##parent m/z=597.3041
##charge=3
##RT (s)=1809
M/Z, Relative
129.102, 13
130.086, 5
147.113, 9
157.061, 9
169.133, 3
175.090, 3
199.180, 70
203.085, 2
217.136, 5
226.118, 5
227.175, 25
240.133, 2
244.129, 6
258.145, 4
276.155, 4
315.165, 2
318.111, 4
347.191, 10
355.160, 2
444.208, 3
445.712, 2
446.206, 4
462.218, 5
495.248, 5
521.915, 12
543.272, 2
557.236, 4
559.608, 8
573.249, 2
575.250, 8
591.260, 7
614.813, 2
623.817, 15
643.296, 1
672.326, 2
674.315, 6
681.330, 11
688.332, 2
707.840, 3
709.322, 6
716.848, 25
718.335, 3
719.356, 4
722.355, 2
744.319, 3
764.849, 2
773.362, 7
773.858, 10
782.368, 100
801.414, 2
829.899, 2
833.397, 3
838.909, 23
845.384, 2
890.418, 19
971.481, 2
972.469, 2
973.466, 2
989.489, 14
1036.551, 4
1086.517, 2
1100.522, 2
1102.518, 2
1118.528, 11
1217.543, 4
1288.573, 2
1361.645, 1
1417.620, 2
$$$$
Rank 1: IIMADKEVGNKEDAEK [very high, 99%]
Modified residues: none; Formula: C75H128N20O28S; Mass error: -1.3 ppm; Share of listed intensity explained: 85%; Source protein: BRCA1-A complex subunit RAP80 (UIMC1, Q96RL1)
Ion assignments: 147.11: y1 | 276.16: y2 | 347.19: y3 | 462.22: y4 | 591.26: y5 | 719.36: y6 | 833.40: y7 | 890.42: y8 | 445.71: y8^2+ | 989.49: y9 | 495.25: y9^2+ | 1118.53: y10 | 623.82: y11^2+ | 1361.65: y12 | 681.33: y12^2+ | 716.85: y13^2+ | 782.37: y14^2+ | 521.92: y14^3+ | 838.91: y15^2+ | 559.61: y15^3+ | 227.18: b2 | 801.41: b7 | 722.36: b13^2+ | 129.10: y1-H2O | 130.09: y1-NH3 | 258.15: y2-H2O | 444.21: y4-H2O | 573.25: y5-H2O | 971.48: y9-H2O | 972.47: y9-NH3 | 1100.52: y10-H2O | 614.81: y11-H2O^2+ | 672.33: y12-H2O^2+ | 707.84: y13-H2O^2+ | 773.36: y14-H2O^2+ | 773.86: y14-NH3^2+ | 829.90: y15-H2O^2+ | 199.18: a2 | 175.09: int MA-CO | 203.09: int MA | 244.13: int DK | 315.17: int ADK | 318.11: int MAD | 446.21: int MADK | 973.47: y9-NH3 iso1

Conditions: Organism: Homo sapiens. The peptides result from digestion with trypsin. Spectra were acquired by HCD fragmentation.